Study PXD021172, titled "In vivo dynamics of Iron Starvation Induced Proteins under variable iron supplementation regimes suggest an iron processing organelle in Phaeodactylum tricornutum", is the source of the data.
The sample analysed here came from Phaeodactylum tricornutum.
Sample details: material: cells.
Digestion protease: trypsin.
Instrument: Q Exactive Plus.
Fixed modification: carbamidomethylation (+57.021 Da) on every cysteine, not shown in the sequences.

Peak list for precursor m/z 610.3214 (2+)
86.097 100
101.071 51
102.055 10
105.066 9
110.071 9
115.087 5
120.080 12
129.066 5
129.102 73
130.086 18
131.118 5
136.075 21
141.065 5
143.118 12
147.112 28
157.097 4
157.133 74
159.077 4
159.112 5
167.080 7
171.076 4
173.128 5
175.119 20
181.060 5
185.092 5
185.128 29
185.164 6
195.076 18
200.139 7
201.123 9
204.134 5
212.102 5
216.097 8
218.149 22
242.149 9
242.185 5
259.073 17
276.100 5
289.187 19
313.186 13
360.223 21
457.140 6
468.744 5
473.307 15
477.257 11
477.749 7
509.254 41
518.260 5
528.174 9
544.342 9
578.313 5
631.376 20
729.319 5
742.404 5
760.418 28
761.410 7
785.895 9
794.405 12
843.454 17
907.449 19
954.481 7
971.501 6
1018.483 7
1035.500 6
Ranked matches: {"ALQM[+15.9949]ESALAAAK": "confident"}
Modifications: oxidation on M4; Chemical formula: C51H90N14O18S; Precursor mass error: +0.3 ppm; Bond coverage: 10 of 11; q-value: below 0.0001; Source protein: Uncharacterized protein (PHATRDRAFT_12762, B7G0P4); Residues: 90-101; Organism: Phaeodactylum tricornutum
Annotated peaks:
immonium L/I 86.097
immonium Q 101.071
immonium E 102.055
y1-H2O+ 129.102
y1-NH3+ 130.086
internal SA-H2O 141.065
y1+ 147.112
a2+ 157.133
internal SA 159.077
b2+ 185.128
y2-H2O+ 200.139
y2-NH3+ 201.123
y2+ 218.149
internal LQ 242.149
internal QM[+15.9949] 276.100
y3+ 289.187
b3+ 313.186
y4+ 360.223
y5+ 473.307
y10-H2O++ 509.254
y10++ 518.260
y6+ 544.342
y7+ 631.376
b7-H2O+ 729.319
y8-H2O+ 742.404
y8+ 760.418
y9-CH4SO+ 843.454
y9+ 907.449
y10-NH3+ 1018.483